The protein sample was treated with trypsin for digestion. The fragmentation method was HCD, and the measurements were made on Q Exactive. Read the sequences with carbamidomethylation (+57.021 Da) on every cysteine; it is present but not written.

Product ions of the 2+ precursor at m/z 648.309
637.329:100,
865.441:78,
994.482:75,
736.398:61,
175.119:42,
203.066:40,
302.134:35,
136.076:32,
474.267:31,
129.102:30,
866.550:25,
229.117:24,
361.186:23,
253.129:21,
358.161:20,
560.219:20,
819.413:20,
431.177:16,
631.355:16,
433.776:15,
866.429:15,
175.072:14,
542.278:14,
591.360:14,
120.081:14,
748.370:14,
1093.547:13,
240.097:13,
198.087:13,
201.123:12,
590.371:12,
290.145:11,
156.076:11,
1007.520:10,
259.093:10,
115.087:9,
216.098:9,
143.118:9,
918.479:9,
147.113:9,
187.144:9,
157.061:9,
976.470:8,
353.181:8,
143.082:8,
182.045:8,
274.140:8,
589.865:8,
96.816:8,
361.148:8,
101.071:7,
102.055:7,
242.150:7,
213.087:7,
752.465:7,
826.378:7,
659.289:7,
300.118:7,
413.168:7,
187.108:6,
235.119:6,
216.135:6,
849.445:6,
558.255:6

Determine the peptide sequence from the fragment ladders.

Charge 2+ and m/z 648.309 put the neutral mass of the precursor at 1294.603 Da.

y ladder as read from the C-terminus, with water plus a proton (19.018) as the base:
y1 175.119: +156.101 = R
y2 290.145: +115.026 = D
y3 361.186: +71.041 = A
y4 474.267: +113.081 = L/I
y5 637.329: +163.062 = Y
y6 736.398: +99.069 = V
y7 865.441: +129.043 = E
y8 994.482: +129.041 = E
y9 1093.547: +99.065 = V
Intact peptide (MH+) less the final y ion: 202.06 = possibly A + M, or D + S

b series read N-terminus first; origin at a proton (1.007):
b2 203.066: +202.059 = possibly A + M, or D + S
b3 302.134: +99.068 = V
b4 431.177: +129.043 = E
b5 560.219: +129.042 = E
b6 659.289: +99.070 = V

That gives (202.059 Da)VEEVYLADR; these steps do not settle the rest. Mass does not tell L from I, so L stands for either.

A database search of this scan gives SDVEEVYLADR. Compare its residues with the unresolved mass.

- SD: calculated 202.059, observed 202.059
Total: 1294.604 Da calculated, 1294.603 Da from the precursor.

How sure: 0.99
Peaks accounted for: imm E 102.055 | imm Y 136.076 | a2 175.072 | y1 175.119 | int VE-CO 201.123 | b2 203.066 | int VE 229.117 | int EE 259.093 | a3 274.140 | y2 290.145 | b3 302.134 | int VEE 358.161 | y3 361.186 | b4-H2O 413.168 | b4 431.177 | y4 474.267 | b5 560.219 | y5 637.329 | b6 659.289 | y6 736.398 | y7 865.441 | y8-H2O 976.470 | y8 994.482 | y9 1093.547